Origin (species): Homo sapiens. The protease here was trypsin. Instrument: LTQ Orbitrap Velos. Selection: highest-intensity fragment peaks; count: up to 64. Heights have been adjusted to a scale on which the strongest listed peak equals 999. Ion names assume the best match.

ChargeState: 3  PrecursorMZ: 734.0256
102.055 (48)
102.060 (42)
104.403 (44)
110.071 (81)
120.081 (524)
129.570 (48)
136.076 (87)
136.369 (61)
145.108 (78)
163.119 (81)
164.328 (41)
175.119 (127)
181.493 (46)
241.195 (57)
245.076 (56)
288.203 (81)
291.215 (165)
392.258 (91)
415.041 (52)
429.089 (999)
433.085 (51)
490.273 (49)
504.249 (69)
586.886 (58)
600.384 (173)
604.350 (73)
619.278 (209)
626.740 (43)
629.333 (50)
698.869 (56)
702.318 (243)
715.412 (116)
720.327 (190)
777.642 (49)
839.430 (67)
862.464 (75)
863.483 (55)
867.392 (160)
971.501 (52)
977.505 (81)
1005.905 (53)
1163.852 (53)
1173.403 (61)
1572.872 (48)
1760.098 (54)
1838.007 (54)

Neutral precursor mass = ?
Computed: 2199.055 Da. Method: (m/z − 1.00728) × 3.

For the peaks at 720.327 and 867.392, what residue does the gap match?
That is a gap of 147.065, so it matches phenylalanine (F) (residue mass 147.068).

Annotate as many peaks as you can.
175.12 → y1
288.20 → y2
600.38 → y5
715.41 → y6
862.46 → y7
977.51 → y8
504.25 → b4
619.28 → b5
720.33 → b6
867.39 → b7
702.32 → b6-18
245.08 → int. ED
102.06 → immonium E
120.08 → immonium F
145.11 → cleaved tag

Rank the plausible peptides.
(itraq4)-STNGDTFLGGEDFDQALLR, 99%

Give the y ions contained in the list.
y1, y2, y5, y6, y7 and y8.

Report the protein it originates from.
Stress-70 protein, mitochondrial (HSPA9, P38646), residues 266 to 284.